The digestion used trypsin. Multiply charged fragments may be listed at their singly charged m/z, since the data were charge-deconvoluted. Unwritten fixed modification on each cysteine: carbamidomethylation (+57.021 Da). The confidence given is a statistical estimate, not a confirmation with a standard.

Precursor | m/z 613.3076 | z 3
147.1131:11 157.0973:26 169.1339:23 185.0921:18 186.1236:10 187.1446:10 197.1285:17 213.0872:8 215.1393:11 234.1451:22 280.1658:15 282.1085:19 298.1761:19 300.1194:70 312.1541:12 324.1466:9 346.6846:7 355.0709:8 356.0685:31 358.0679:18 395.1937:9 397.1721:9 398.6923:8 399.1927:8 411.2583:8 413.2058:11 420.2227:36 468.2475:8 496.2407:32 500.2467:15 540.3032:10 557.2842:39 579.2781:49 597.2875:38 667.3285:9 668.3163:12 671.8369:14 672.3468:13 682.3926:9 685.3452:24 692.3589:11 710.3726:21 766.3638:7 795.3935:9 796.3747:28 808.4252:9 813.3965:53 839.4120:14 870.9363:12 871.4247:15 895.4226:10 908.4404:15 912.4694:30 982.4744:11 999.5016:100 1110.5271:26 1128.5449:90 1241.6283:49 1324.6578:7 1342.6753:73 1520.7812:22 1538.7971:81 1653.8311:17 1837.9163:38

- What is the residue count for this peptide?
  16 residues in total.

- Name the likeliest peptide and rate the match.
  PSDPVTLESVQQHWSK
Probability correct: 0.99

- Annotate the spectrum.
  147.11 = y1, 157.10 = a2, 169.13 = internal PV-CO, 185.09 = b2, 187.14 = internal TL-CO, 197.13 = internal PV, 213.09 = internal DP, 215.14 = internal TL, 234.15 = y2, 280.17 = internal PVT-H2O, 282.11 = b3-H2O, 298.18 = internal PVT, 300.12 = b3, 312.15 = internal DPV, 324.15 = internal HW, 397.17 = b4, 398.69 = y6-NH3²⁺, 411.26 = internal PVTL, 413.21 = internal DPVT, 420.22 = y3, 468.25 = a5, 496.24 = b5, 540.30 = internal PVTLE, 557.28 = y4, 579.28 = b6-H2O, 597.29 = b6, 667.33 = y5-H2O, 668.32 = y5-NH3, 671.84 = y11²⁺, 685.35 = y5, 692.36 = b7-H2O, 710.37 = b7, 795.39 = y6-H2O, 796.37 = y6-NH3, 813.40 = y6, 839.41 = b8, 870.94 = y15²⁺, 908.44 = b9-H2O, 912.47 = y7, 982.47 = y8-NH3, 999.50 = y8, 1110.53 = y9-H2O, 1128.54 = y9, 1241.63 = y10, 1324.66 = y11-H2O, 1342.68 = y11, 1520.78 = y13-H2O, 1538.80 = y13, 1653.83 = y14, 1837.92 = parent